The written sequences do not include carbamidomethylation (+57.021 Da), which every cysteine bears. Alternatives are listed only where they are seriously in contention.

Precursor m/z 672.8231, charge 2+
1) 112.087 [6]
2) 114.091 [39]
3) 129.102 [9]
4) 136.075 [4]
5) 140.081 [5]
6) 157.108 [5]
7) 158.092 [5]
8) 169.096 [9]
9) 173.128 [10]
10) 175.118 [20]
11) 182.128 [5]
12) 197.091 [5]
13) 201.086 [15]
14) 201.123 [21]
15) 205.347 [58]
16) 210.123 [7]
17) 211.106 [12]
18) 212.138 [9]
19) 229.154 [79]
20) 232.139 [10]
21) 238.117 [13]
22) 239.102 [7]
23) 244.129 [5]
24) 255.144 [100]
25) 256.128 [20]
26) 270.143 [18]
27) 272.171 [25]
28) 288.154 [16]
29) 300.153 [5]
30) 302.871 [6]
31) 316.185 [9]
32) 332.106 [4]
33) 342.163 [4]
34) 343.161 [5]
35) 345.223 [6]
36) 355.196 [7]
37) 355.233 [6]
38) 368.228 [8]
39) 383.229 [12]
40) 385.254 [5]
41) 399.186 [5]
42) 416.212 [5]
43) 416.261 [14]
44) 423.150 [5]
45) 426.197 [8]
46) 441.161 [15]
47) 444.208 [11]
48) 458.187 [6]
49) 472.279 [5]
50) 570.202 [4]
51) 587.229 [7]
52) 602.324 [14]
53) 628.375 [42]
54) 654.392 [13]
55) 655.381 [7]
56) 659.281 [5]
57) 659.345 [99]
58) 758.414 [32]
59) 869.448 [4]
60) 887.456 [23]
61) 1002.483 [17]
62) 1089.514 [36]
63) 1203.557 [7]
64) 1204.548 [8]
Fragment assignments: 175.118 is y1 +R, 232.139 is y2 +G, 345.223 is y3 +L, 416.261 is y4 +A, 602.324 is y6 +GE, 659.345 is y7 +G, 758.414 is y8 +V, 887.456 is y9 +E, 1002.483 is y10 +D, 1089.514 is y11 +S, 1203.557 is y12 +N, 256.128 is b2 +(ac)-VN, 343.161 is b3 +S, 458.187 is b4 +D, 587.229 is b5 +E, 157.108 is y1-H2O, 158.092 is y1-NH3, 869.448 is y9-H2O, 238.117 is b2-H2O, 239.102 is b2-NH3, 441.161 is b4-NH3, 570.202 is b5-NH3, 114.091 is a1, 201.086 is int(EA), 332.106 is int(SDE), 112.087 is R-NH3 immonium
Candidates:
1) (ac)-VNSDEVGGEALGR | 0.75

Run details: The sample was obtained from Mus musculus. Conditions of this sample: genotype: wild type; treatment: anti-MCCA antibody pull-down. Cleaved with trypsin. For these measurements the instrument was Q Exactive and fragmentation was done by HCD.